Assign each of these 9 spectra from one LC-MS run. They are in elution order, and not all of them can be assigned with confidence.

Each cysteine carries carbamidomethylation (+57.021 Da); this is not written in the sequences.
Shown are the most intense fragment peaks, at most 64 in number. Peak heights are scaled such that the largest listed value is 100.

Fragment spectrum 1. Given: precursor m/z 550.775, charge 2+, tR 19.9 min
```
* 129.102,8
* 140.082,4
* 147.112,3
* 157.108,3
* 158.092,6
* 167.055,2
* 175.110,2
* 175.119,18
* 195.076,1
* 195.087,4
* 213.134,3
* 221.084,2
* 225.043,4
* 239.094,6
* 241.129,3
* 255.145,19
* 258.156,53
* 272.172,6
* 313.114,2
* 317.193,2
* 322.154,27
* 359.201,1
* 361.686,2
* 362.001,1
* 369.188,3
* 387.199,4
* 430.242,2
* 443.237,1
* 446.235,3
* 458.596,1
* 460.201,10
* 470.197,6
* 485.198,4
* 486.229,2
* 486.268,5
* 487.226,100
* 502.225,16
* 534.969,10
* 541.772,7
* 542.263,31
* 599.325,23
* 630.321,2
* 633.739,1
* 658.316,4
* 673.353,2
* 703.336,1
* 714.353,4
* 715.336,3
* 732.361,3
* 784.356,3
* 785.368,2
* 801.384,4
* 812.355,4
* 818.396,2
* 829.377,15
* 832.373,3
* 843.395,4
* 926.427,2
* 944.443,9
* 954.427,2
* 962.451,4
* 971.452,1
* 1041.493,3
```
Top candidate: RTEN[+0.9840]GVGNPR (confidence 99%)
Formula: C43H73N17O17; Residues whose order the peaks leave open: G5-V6
Annotation: 157.11 [y(1)-H2O], 158.09 [y(1)-NH3], 175.12 [y(1)], 241.13 [b(2)-NH3], 255.15 [y(2)-NH3], 258.16 [b(2)], 272.17 [y(2)], 359.20 [a(3)], 369.19 [b(3)-H2O], 387.20 [b(3)], 443.24 [y(4)], 485.20 [b(4)-NH3], 502.23 [b(4)], 541.77 [p-H2O++], 542.26 [p-NH3++], 599.33 [y(6)], 630.32 [a(6)], 658.32 [b(6)], 714.35 [y(7)], 715.34 [b(7)], 801.38 [a(8)], 812.36 [b(8)-NH3], 829.38 [b(8)], 843.40 [y(8)], 926.43 [b(9)], 944.44 [y(9)]

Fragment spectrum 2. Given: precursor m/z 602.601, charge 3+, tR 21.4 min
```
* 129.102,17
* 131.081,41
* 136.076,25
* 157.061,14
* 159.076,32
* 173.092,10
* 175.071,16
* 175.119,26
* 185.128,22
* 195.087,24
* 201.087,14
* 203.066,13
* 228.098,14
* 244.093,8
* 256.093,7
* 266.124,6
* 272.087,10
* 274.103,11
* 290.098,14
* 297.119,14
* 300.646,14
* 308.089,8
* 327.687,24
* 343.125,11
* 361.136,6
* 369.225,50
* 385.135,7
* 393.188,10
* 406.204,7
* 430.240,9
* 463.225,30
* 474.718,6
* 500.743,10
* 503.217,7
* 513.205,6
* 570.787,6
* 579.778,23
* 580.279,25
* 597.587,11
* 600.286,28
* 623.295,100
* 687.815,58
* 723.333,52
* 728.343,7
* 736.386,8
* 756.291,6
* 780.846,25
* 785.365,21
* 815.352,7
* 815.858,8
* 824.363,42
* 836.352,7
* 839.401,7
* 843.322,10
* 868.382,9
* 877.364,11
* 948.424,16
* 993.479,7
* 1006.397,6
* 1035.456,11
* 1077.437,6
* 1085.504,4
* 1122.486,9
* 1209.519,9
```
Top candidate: ASSDAESGTGSSDREPPR (confidence 99%)
Formula: C69H112N24O33; Residues whose order the peaks leave open: A1-S2, G8-T9, G10-D13, R14-E15
Annotation: 131.08 [a(2)], 157.06 [int. SS-H2O], 159.08 [b(2)], 173.09 [int. AE-CO], 175.07 [int. SS], 175.12 [y(1)], 201.09 [int. AE], 203.07 [int. SD], 228.10 [b(3)-H2O], 256.09 [int. SDA-H2O], 272.09 [int. SSD-H2O], 274.10 [int. SDA], 290.10 [int. SSD], 327.69 [y(5)++], 343.13 [b(4)-H2O], 361.14 [b(4)], 369.23 [y(3)], 463.23 [y(8)-H2O++], 500.74 [y(9)++], 579.78 [y(11)++], 580.28 [y(11)++ M+1], 623.30 [y(12)++], 687.82 [y(13)++], 723.33 [y(14)++], 780.85 [y(15)++], 815.35 [y(16)-H2O++], 815.86 [y(16)-H2O++ M+1], 824.36 [y(16)++], 839.40 [y(7)-NH3]

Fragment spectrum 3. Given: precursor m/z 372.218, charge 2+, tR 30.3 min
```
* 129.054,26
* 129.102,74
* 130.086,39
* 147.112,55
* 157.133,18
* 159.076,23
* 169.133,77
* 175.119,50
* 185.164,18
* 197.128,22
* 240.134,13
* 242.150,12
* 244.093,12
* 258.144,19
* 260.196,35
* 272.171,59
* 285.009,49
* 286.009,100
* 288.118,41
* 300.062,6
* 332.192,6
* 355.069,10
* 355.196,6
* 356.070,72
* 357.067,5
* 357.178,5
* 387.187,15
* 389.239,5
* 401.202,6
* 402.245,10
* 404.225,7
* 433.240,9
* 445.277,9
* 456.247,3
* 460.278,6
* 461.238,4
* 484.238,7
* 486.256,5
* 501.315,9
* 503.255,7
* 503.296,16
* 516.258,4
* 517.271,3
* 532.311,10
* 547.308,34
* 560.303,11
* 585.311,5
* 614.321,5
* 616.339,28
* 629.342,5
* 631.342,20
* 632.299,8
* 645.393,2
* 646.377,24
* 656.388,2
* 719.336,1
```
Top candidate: VPSAELK (confidence 95%)
Formula: C33H58N8O11; Residues whose order the peaks leave open: V1-P2
Annotation: 129.10 [y(1)-H2O], 130.09 [y(1)-NH3], 147.11 [y(1)], 169.13 [a(2)], 197.13 [b(2)], 260.20 [y(2)], 288.12 [int. SAE], 355.20 [b(4)], 389.24 [y(3)], 401.20 [int. SAEL], 456.25 [a(5)], 460.28 [y(4)], 484.24 [b(5)], 547.31 [y(5)]

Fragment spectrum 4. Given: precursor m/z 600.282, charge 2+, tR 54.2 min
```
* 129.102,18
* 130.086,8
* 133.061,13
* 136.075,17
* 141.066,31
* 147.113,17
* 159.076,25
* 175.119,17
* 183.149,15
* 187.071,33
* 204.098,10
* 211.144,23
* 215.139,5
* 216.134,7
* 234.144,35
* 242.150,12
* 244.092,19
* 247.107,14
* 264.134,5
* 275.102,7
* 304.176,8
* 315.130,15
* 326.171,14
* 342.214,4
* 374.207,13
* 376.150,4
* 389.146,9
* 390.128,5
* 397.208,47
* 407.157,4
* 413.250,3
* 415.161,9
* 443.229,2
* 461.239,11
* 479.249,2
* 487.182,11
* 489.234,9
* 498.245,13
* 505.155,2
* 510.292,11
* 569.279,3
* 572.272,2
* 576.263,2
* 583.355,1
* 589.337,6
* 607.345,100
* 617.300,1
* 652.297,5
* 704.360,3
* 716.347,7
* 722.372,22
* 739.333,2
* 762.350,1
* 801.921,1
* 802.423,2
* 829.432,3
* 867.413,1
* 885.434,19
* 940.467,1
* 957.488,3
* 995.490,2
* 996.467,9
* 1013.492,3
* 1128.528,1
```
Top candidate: ADQYDPLYSK (confidence 99%)
Formula: C54H78N12O19; Residues whose order the peaks leave open: none
Annotation: 129.10 [y(1)-H2O], 130.09 [y(1)-NH3], 136.08 [immonium Y], 147.11 [y(1)], 159.08 [a(2)], 183.15 [int. PL-CO], 187.07 [b(2)], 211.14 [int. PL], 216.13 [y(2)-H2O], 234.14 [y(2)], 244.09 [int. DQ], 304.18 [y(5)++], 315.13 [b(3)], 326.17 [int. DPL], 374.21 [int. PLY], 376.15 [int. YDP], 397.21 [y(3)], 407.16 [int. DQY], 461.24 [int. PLYS], 489.23 [int. YDPL], 498.25 [y(8)-H2O++], 510.29 [y(4)], 589.34 [y(5)-H2O], 607.35 [y(5)], 704.36 [y(6)-H2O], 722.37 [y(6)], 885.43 [y(7)], 995.49 [y(8)-H2O], 996.47 [y(8)-NH3], 1013.49 [y(8)], 1128.53 [y(9)]

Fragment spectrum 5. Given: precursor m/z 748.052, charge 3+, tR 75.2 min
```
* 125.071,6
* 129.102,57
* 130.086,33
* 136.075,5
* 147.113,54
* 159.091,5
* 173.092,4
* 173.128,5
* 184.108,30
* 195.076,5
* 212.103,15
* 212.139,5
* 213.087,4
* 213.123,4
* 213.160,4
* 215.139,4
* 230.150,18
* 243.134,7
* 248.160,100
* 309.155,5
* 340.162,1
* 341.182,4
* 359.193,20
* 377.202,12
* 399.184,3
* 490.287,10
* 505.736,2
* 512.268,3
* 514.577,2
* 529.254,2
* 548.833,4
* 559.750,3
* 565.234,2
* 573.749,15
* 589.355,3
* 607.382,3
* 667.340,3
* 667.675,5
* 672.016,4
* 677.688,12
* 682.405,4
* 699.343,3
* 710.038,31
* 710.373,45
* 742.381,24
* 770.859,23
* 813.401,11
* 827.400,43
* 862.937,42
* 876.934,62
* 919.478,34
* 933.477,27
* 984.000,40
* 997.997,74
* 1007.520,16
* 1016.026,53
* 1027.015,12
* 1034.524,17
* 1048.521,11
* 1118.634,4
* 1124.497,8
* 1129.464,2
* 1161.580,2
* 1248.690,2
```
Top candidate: NPPNQSSNERPPSLLVIETK and a sodium ion in place of a proton (+21.982 Da), position not fixed by the fragments (confidence 35%)
Annotation: 129.10 [y(1)-H2O], 130.09 [y(1)-NH3], 147.11 [y(1)], 184.11 [a(2)], 195.08 [b(2)-NH3], 212.10 [b(2)], 213.16 [int. LV], 215.14 [int. IE-CO], 230.15 [y(2)-H2O], 243.13 [int. IE], 248.16 [y(2)], 309.16 [b(3)], 340.16 [int. PNQ], 359.19 [y(3)-H2O], 377.20 [y(3)], 490.29 [y(4)], 548.83 [y(10)++], 565.23 [b(10)-NH3++], 573.75 [b(10)++], 589.36 [y(5)], 607.38 [int. PPSLLV], 677.69 [y(18)+++], 710.04 [y(19)+++], 710.37 [y(19)+++ M+1], 742.38 [p-NH3+++], 770.86 [b(14)++], 827.40 [b(15)++], 876.93 [b(16)++], 933.48 [b(17)++], 998.00 [b(18)++], 1007.52 [y(18)-NH3++], 1016.03 [y(18)++], 1048.52 [b(19)++], 1129.46 [b(10)-NH3]

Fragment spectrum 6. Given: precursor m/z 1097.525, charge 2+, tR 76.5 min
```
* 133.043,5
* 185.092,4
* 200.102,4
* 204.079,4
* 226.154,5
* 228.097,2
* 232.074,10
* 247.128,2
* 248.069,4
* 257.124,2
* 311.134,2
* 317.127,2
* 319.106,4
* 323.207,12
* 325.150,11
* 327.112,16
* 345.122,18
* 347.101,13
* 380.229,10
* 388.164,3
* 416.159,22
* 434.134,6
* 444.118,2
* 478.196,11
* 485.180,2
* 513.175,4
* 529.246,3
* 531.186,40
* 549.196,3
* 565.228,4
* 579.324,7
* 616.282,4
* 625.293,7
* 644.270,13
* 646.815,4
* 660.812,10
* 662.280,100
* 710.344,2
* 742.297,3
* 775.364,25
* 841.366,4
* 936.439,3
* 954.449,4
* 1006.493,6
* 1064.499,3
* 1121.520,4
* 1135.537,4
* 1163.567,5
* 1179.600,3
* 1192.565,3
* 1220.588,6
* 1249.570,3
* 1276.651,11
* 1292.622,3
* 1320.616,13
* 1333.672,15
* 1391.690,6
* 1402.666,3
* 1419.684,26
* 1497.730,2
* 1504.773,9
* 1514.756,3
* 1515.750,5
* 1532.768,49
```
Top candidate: AQGPPKPNTDEGGAVLPSCADL (confidence 99%)
Formula: C92H148N26O34S; Residues whose order the peaks leave open: A1-Q2, P4-K6, P7-D10, C19-A20, D21-L22
Annotation: 133.04 [immonium C(cam)], 185.09 [int. PS], 200.10 [b(2)], 204.08 [int. CA-CO], 226.15 [int. PK], 232.07 [int. CA], 247.13 [y(2)], 248.07 [int. SC], 257.12 [b(3)], 319.11 [int. SCA], 323.21 [int. PPK], 327.11 [int. PSC-H2O], 345.12 [int. PSC], 347.10 [int. CAD], 380.23 [int. GPPK], 416.16 [int. PSCA], 434.13 [int. SCAD], 478.20 [y(4)], 531.19 [int. PSCAD], 565.23 [y(5)], 579.32 [b(6)], 616.28 [b(13)-H2O++], 625.29 [b(13)++], 644.27 [y(6)-H2O], 660.81 [b(14)++], 662.28 [y(6)], 710.34 [b(15)++], 775.36 [y(7)], 1006.49 [b(10)], 1135.54 [b(11)], 1192.57 [b(12)], 1249.57 [b(13)], 1292.62 [a(14)], 1320.62 [b(14)], 1391.69 [a(15)], 1402.67 [b(15)-NH3], 1419.68 [b(15)], 1504.77 [a(16)], 1514.76 [b(16)-H2O], 1515.75 [b(16)-NH3], 1532.77 [b(16)]

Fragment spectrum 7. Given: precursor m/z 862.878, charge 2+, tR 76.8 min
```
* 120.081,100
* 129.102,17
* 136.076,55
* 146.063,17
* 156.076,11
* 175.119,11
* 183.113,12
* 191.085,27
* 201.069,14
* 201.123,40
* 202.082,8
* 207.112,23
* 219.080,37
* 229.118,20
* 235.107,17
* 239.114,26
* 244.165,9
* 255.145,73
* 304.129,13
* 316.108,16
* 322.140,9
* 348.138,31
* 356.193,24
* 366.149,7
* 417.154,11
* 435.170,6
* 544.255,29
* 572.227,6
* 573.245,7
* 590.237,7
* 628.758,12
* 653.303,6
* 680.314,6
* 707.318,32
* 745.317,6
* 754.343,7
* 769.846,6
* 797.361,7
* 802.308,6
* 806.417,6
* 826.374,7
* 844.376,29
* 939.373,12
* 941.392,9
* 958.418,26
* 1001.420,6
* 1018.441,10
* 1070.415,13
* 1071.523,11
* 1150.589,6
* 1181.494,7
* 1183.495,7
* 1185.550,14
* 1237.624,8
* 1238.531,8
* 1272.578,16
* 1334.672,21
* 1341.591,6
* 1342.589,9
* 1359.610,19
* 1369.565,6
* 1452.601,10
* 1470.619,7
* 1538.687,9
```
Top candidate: MSFSSNLNHYGMTHV (confidence 99%)
Formula: C74H109N21O23S2; Residues whose order the peaks leave open: N6-L7, H14-V15
Annotation: 120.08 [immonium F], 136.08 [immonium Y], 191.09 [a(2)], 201.07 [b(2)-H2O], 202.08 [int. SN], 207.11 [int. SF-CO], 219.08 [b(2)], 235.11 [int. SF], 239.11 [int. TH], 255.15 [y(2)], 304.13 [int. SFS-H2O], 322.14 [int. SFS], 348.14 [b(3)-H2O], 356.19 [y(3)], 366.15 [b(3)], 435.17 [b(4)-H2O], 544.26 [y(5)], 680.31 [y(12)++], 707.32 [y(6)], 797.36 [y(14)++], 826.37 [y(7)-H2O], 844.38 [y(7)], 941.39 [y(8)-NH3], 958.42 [y(8)], 1001.42 [b(9)-NH3], 1018.44 [b(9)], 1181.49 [b(10)], 1185.55 [y(10)], 1238.53 [b(11)], 1272.58 [y(11)], 1341.59 [y(12)-H2O], 1342.59 [y(12)-NH3], 1359.61 [y(12)], 1369.57 [b(12)], 1452.60 [b(13)-H2O], 1470.62 [b(13)]

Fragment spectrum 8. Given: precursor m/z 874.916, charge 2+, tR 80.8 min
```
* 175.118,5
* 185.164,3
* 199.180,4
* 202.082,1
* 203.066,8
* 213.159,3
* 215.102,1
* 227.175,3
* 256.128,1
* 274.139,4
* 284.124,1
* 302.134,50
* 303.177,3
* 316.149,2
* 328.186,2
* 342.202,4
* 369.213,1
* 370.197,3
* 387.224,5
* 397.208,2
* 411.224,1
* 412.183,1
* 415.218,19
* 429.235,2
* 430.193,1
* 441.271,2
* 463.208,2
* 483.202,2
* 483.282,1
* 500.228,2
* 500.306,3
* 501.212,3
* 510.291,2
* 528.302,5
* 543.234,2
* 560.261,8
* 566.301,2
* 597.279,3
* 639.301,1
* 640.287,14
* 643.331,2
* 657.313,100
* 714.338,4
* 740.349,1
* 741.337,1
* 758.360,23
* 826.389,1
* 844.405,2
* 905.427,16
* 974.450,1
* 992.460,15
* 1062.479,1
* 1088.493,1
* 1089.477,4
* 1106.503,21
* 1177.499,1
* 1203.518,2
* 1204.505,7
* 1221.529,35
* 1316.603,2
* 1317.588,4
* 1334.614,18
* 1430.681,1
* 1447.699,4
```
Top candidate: SDVLLDNSFTPPCQR (confidence 99%)
Formula: C74H117N21O26S; Residues whose order the peaks leave open: S1-D2
Annotation: 175.12 [y(1)], 185.16 [int. VL-CO], 199.18 [int. LL-CO], 202.08 [int. NS], 203.07 [b(2)], 213.16 [int. VL], 215.10 [int. DV], 227.18 [int. LL], 274.14 [a(3)], 284.12 [b(3)-H2O], 302.13 [b(3)], 303.18 [y(2)], 328.19 [int. DVL], 342.20 [int. LLD], 387.22 [a(4)], 397.21 [b(4)-H2O], 415.22 [b(4)], 430.19 [int. LDNS], 441.27 [int. DVLL], 463.21 [y(3)], 483.20 [int. PPCQ], 500.31 [a(5)], 510.29 [b(5)-H2O], 528.30 [b(5)], 543.23 [y(4)-NH3], 560.26 [y(4)], 640.29 [y(5)-NH3], 643.33 [b(6)], 657.31 [y(5)], 740.35 [b(7)-NH3], 741.34 [y(6)-NH3], 758.36 [y(6)], 826.39 [b(8)-H2O], 844.41 [b(8)], 905.43 [y(7)], 974.45 [b(9)-NH3], 992.46 [y(8)], 1088.49 [y(9)-H2O], 1089.48 [y(9)-NH3], 1106.50 [y(9)], 1203.52 [y(10)-H2O], 1204.51 [y(10)-NH3], 1221.53 [y(10)], 1316.60 [y(11)-H2O], 1317.59 [y(11)-NH3], 1334.61 [y(11)], 1430.68 [y(12)-NH3], 1447.70 [y(12)]

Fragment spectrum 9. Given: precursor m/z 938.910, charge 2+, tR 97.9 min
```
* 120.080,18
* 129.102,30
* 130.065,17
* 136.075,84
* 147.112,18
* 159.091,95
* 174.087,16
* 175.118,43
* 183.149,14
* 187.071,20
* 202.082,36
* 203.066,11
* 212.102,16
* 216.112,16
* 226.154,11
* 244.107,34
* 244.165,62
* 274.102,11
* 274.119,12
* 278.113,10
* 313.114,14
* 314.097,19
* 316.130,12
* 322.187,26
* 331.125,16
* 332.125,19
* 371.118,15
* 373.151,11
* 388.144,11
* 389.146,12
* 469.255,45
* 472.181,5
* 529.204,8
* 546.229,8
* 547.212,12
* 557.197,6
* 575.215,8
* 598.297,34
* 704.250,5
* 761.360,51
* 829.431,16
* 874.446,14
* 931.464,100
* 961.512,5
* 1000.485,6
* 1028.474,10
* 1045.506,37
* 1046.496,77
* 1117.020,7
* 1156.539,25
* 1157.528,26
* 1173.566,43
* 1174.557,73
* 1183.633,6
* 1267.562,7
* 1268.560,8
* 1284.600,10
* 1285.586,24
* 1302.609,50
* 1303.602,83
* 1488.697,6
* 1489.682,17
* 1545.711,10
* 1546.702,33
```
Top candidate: NSEGWEQN[+0.9840]GLYEFFR (confidence 70%)
Annotation: 120.08 [immonium F], 136.08 [immonium Y], 159.09 [immonium W], 174.09 [a(2)], 175.12 [y(1)], 187.07 [int. EG], 202.08 [b(2)], 216.11 [int. GW-CO], 244.11 [int. GW], 274.10 [int. SEG], 313.11 [b(3)-H2O], 314.10 [b(3)-NH3], 316.13 [int. WE], 322.19 [y(2)], 331.13 [b(3)], 371.12 [b(4)-NH3], 373.15 [int. EGW], 388.14 [b(4)], 469.26 [y(3)], 557.20 [b(5)-NH3], 598.30 [y(4)], 761.36 [y(5)], 874.45 [y(6)], 931.46 [y(7)], 1028.47 [y(8)-H2O], 1046.50 [y(8)], 1156.54 [y(9)-H2O], 1157.53 [y(9)-NH3], 1174.56 [y(9)], 1285.59 [y(10)-H2O], 1303.60 [y(10)], 1489.68 [y(11)], 1546.70 [y(12)]

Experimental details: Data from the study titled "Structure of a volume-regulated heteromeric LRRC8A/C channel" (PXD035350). Species listed for the study: Homo sapiens and Mus musculus. Affinity-purified complexes digested with iST kit, heavy peptides spiked in; nanoUPLC C18 column, 60 min gradient, Orbitrap Exploris 480 in PRM mode and DDA. The proteins had been digested by trypsin. Instrument = Orbitrap Exploris 480.